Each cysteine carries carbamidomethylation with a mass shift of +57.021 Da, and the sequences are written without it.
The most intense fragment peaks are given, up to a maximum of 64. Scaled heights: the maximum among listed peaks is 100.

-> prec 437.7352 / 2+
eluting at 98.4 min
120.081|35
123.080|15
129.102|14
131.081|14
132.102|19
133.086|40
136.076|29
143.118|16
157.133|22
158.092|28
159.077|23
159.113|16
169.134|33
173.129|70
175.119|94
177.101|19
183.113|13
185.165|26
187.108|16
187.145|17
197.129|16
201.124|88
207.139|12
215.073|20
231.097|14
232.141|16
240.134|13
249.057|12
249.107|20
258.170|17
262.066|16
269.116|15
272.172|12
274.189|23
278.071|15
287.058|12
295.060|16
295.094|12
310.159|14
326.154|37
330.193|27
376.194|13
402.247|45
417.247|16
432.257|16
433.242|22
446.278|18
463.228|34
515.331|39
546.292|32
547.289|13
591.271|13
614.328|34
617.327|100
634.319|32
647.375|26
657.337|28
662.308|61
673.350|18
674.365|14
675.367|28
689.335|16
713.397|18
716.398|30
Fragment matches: y1 +R 175.119 | y3 +IE 417.247 | y4 +E 546.292 | y5 +A 617.327 | y6 +V 716.398 | b2 +AS 159.077 | y1-NH3 158.092 | b3-H2O 240.134 | a2 131.081
Sequence: ASVAEIER
Estimated confidence: 99%
Chemical formula: C36H63N11O14 | Monoisotopic mass: 873.4556 Da | Backbone bonds with an ion: 5 of 7 | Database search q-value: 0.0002 | From protein: Ribosomal RNA small subunit methyltransferase H (rsmH, P9WJP1) | Protein's organism: Mycobacterium tuberculosis | Measured neutral mass: 873.456 Da | Residues whose order the peaks leave open: A1-S2, I6-E7

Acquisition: The sample comes from Mycobacterium tuberculosis H37Rv. Proteolysis: trypsin. Mass spectrometer used: Orbitrap Eclipse.